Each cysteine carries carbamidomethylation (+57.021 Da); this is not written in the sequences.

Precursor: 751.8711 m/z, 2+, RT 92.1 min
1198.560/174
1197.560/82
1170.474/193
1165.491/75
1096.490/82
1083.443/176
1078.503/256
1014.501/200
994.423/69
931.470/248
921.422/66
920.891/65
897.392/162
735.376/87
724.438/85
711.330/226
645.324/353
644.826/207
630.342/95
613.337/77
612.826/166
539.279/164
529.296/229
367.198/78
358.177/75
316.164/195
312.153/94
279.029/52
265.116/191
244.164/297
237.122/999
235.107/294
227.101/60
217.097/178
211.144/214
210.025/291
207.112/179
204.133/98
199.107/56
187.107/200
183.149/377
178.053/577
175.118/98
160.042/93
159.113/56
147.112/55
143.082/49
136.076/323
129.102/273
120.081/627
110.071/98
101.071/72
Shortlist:
* VDPIM[Oxidation]SDVTPTSPK [firm]
Modifications: oxidation on M5; Monoisotopic mass: 1501.7334 Da; Cleavages seen: 8 of 13; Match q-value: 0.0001; From protein: Nascent polypeptide-associated complex subunit alpha, muscle-specific form (Naca, P70670); Species: Mus musculus; Precursor neutral mass: 1501.728 Da; Order not fixed by the main ion series: V1-D2, S6-V8, P10-S12
Peaks accounted for:
- y1 +K, 147.112
- y2 +P, 244.164
- y5 +PTS, 529.296
- y6 +T, 630.342
- y9 +SDV, 931.470
- y10 +M[Oxidation], 1078.503
- y12++ +PI, 644.826
- b3 +VDP, 312.153
- y1-H2O, 129.102
- y10-CH4SO, 1014.501
- y12-CH4SO++, 612.826
- a2, 187.107

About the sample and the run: Species listed for the study: Homo sapiens and Mus musculus. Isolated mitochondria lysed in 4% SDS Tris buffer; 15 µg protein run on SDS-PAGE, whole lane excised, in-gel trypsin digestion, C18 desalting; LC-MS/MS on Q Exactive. The sample: material: heart; time: adult (90 days); extract: mitochondria-enriched protein extract. Proteins were digested with trypsin. Tandem mass spectra were obtained on Q Exactive.